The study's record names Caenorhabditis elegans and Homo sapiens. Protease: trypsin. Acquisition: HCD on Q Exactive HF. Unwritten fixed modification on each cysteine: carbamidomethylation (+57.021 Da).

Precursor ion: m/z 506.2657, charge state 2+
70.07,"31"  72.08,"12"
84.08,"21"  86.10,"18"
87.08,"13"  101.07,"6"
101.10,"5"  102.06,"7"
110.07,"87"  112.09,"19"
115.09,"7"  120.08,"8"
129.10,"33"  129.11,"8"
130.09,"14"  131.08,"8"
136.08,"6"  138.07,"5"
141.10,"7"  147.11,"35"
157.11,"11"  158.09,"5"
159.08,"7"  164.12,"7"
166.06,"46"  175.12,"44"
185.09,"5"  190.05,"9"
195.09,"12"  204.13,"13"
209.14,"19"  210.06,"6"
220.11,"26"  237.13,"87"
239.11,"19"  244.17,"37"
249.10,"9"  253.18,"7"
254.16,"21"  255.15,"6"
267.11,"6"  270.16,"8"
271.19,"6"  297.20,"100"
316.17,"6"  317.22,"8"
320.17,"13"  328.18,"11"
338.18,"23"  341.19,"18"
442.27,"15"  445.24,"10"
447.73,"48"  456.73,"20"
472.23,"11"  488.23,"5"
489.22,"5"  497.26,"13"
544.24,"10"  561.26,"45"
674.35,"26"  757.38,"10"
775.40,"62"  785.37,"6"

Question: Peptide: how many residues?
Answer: Residues: 9.

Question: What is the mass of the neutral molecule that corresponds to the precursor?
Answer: The calculation (m/z − 1.00728) × 2 returns 1010.517 Da.

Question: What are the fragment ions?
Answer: 175.12 -> y1 | 561.26 -> y5 | 674.35 -> y6 | 775.40 -> y7 | 456.73 -> y8^2+ | 237.13 -> b2 | 338.18 -> b3 | 157.11 -> y1-18 | 158.09 -> y1-17 | 544.24 -> y5-17 | 757.38 -> y7-18 | 447.73 -> y8-18^2+ | 320.17 -> b3-18 | 209.14 -> a2 | 497.26 -> p-18^2+ | 185.09 -> int. PS | 239.11 -> int. HT | 70.07 -> imm(P) | 72.08 -> imm(V) | 86.10 -> imm(L/I) | 110.07 -> imm(H) | 112.09 -> imm(R-17) | 129.11 -> imm(R)

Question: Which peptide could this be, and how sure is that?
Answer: {"VHTLPSSDR": 0.99}

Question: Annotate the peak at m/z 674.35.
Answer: The ion observed at m/z 674.35 is y6. It represents the last 6 residues (LPSSDR), charge 1+.

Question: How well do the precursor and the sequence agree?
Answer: theoretical_mz=506.2645; error=+2.3 ppm.